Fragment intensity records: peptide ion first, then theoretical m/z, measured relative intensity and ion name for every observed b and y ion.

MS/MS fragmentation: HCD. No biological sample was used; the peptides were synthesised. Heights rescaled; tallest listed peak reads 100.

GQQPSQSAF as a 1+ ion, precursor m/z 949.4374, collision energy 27
-----
186.087 ... 4 b2
314.146 ... 11 b3
411.199 ... 2 b4
452.214 ... 4 y4
498.231 ... 3 b5
539.246 ... 2 y5
626.289 ... 10 b6
636.299 ... 100 y6
713.321 ... 10 b7
764.357 ... 11 y7
784.358 ... 15 b8
-----

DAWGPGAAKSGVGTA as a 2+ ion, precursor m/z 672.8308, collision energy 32
-----
187.071 ... 10 b2
191.103 ... 19 y2
248.124 ... 11 y3
347.193 ... 2 y4
373.151 ... 26 b3
404.214 ... 1 y5
430.172 ... 66 b4
458.248 ... 81 y11++
486.759 ... 9 y12++
491.246 ... 6 y6
527.225 ... 3 b5
579.799 ... 6 y13++
584.246 ... 2 b6
619.341 ... 26 y7
655.283 ... 6 b7
690.378 ... 37 y8
761.415 ... 17 y9
818.437 ... 25 y10
915.489 ... 100 y11
941.448 ... 2 b10
972.511 ... 89 y12
998.469 ... 6 b11
1097.537 ... 5 b12
1154.559 ... 3 b13
1158.590 ... 3 y13
-----

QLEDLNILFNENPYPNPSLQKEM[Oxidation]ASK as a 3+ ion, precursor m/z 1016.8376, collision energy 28
-----
147.113 ... 9 y1
234.145 ... 11 y2
242.150 ... 43 b2
305.182 ... 14 y3
371.193 ... 20 b3
452.217 ... 12 y4
486.219 ... 17 b4
519.268 ... 4 y9++
567.795 ... 32 y10++
599.304 ... 13 b5
624.816 ... 8 y11++
673.343 ... 75 y12++
709.355 ... 17 y6
713.346 ... 21 b6
754.874 ... 6 y13++
803.401 ... 31 y14++
826.430 ... 20 b7
837.413 ... 19 y7
860.422 ... 17 y15++
924.943 ... 6 y16++
950.498 ... 15 y8
981.965 ... 15 y17++
1037.530 ... 5 y9
1055.499 ... 21 y18++
1086.583 ... 7 b9
1112.041 ... 27 y19++
1134.582 ... 53 y10
1168.583 ... 8 y20++
1225.605 ... 11 y21++
1248.625 ... 13 y11
1329.668 ... 10 b11
1339.660 ... 4 y23++
1345.678 ... 100 y12
1372.665 ... 10 b23++
1443.711 ... 7 b12
1508.741 ... 6 y13
1605.794 ... 20 y14
1719.837 ... 4 y15
-----

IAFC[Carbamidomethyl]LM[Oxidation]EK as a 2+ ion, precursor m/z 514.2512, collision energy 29
-----
147.113 ... 4 y1
185.128 ... 57 b2
276.155 ... 3 y2
332.197 ... 3 b3
348.656 ... 4 y5++
422.191 ... 39 y6++
423.191 ... 16 y3
457.709 ... 1 y7++
536.275 ... 31 y4
605.312 ... 3 b5
696.305 ... 50 y5
843.374 ... 100 y6
914.411 ... 68 y7
-----

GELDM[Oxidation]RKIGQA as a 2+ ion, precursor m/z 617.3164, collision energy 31
-----
187.071 ... 100 b2
218.114 ... 17 y2
275.135 ... 33 y3
300.155 ... 25 b3
410.229 ... 75 y7++
415.182 ... 25 b4
467.742 ... 25 y8++
480.253 ... 50 b8++
524.284 ... 83 y9++
572.793 ... 33 b10++
588.806 ... 17 y10++
672.415 ... 17 y6
718.319 ... 17 b6
819.451 ... 25 y7
846.414 ... 42 b7
934.477 ... 42 y8
959.498 ... 33 b8
1016.519 ... 17 b9
1047.562 ... 17 y9
-----

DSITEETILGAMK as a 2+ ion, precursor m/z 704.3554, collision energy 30
-----
147.113 ... 17 y1
203.066 ... 15 b2
278.153 ... 12 y2
316.150 ... 11 b3
349.190 ... 7 y3
406.212 ... 37 y4
417.198 ... 21 b4
519.296 ... 29 y5
546.241 ... 1 b5
546.784 ... 7 y10++
603.326 ... 4 y11++
632.380 ... 15 y6
675.283 ... 2 b6
733.428 ... 31 y7
776.331 ... 3 b7
862.470 ... 49 y8
889.415 ... 2 b8
991.513 ... 52 y9
1092.561 ... 100 y10
1205.645 ... 5 y11
-----

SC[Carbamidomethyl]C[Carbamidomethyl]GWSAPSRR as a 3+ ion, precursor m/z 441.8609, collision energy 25
-----
175.119 ... 1 y1
248.070 ... 11 b2
337.191 ... 5 y6++
408.101 ... 1 b3
430.230 ... 5 y7++
458.741 ... 29 y8++
515.305 ... 1 y4
538.756 ... 100 y9++
618.772 ... 9 y10++
-----

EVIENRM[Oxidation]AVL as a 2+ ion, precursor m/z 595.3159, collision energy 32
-----
132.102 ... 30 y1
229.118 ... 100 b2
231.170 ... 20 y2
342.202 ... 8 b3
444.716 ... 6 b7++
471.245 ... 7 b4
480.234 ... 8 b8++
481.260 ... 3 y8++
605.344 ... 11 y5
719.387 ... 46 y6
741.389 ... 6 b6
848.429 ... 88 y7
888.424 ... 10 b7
959.461 ... 47 b8
961.514 ... 100 y8
1058.530 ... 14 b9
1060.582 ... 3 y9
-----

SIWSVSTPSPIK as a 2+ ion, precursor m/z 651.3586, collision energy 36
-----
147.113 ... 19 y1
201.123 ... 29 b2
260.197 ... 5 y2
357.250 ... 83 y3
387.203 ... 8 b3
444.282 ... 14 y4
474.235 ... 9 b4
541.334 ... 100 y5
642.382 ... 22 y6
729.414 ... 73 y7
828.483 ... 40 y8
915.515 ... 74 y9
1101.594 ... 30 y10
-----

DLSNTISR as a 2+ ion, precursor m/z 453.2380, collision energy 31
-----
175.119 ... 14 y1
229.118 ... 22 b2
262.151 ... 16 y2
316.150 ... 4 b3
375.235 ... 21 y3
476.283 ... 29 y4
590.326 ... 34 y5
644.325 ... 41 b6
677.358 ... 100 y6
-----

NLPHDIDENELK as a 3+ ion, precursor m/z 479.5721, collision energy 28
-----
147.113 ... 40 y1
228.134 ... 10 b2
260.197 ... 24 y2
389.239 ... 8 y3
503.282 ... 19 y4
556.765 ... 29 y9++
605.291 ... 100 y10++
632.325 ... 26 y5
661.833 ... 5 y11++
747.352 ... 11 y6
860.436 ... 32 y7
975.463 ... 15 y8
1112.522 ... 2 y9
-----

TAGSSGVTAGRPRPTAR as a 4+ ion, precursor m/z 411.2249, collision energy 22
-----
173.092 ... 7 b2
413.574 ... 2 y12+++
442.585 ... 5 y13+++
471.595 ... 7 y14+++
490.603 ... 100 y15+++
514.282 ... 19 y16+++
-----